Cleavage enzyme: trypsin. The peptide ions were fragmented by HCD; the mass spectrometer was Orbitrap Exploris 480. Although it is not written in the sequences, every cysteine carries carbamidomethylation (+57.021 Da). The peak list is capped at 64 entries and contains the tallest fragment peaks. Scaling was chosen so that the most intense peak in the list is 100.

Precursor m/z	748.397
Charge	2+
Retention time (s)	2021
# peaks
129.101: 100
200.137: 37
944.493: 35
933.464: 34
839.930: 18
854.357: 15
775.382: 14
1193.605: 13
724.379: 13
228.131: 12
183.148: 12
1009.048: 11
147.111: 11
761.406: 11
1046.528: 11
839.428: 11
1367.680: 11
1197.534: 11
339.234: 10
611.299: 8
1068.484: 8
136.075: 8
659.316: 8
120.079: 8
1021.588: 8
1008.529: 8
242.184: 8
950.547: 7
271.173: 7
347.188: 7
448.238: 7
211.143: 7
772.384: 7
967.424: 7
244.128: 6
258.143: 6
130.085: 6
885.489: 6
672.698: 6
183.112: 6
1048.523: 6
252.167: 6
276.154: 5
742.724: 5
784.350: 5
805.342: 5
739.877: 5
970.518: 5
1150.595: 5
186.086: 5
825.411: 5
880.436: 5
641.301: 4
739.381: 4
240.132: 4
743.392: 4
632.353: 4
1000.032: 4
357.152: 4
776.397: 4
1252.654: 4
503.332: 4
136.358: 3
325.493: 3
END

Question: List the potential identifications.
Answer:
1. KDCAALILYTAEK (99%)

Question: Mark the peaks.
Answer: 129.101 [y(1)-H2O], 724.379 [y(6)], 147.111 [y(1)], 1367.680 [y(12)], 611.299 [y(5)], 136.075 [immonium Y], 659.316 [b(6)], 1021.588 [y(9)], 950.547 [y(8)], 347.188 [y(3)], 448.238 [y(4)], 244.128 [b(2)], 258.143 [y(2)-H2O], 130.085 [y(1)-NH3], 885.489 [b(8)], 276.154 [y(2)], 739.877 [precursor-NH3++], 641.301 [b(6)-H2O], 739.381 [precursor-H2O++], 1252.654 [y(11)]

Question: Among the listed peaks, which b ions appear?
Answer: b2, b6 and b8.

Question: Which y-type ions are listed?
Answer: y1, y2, y3, y4, y5, y6, y8, y9, y11 and y12.

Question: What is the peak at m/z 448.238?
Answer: The ion observed at m/z 448.238 is y(4). It represents the last 4 residues (TAEK), charge 1+.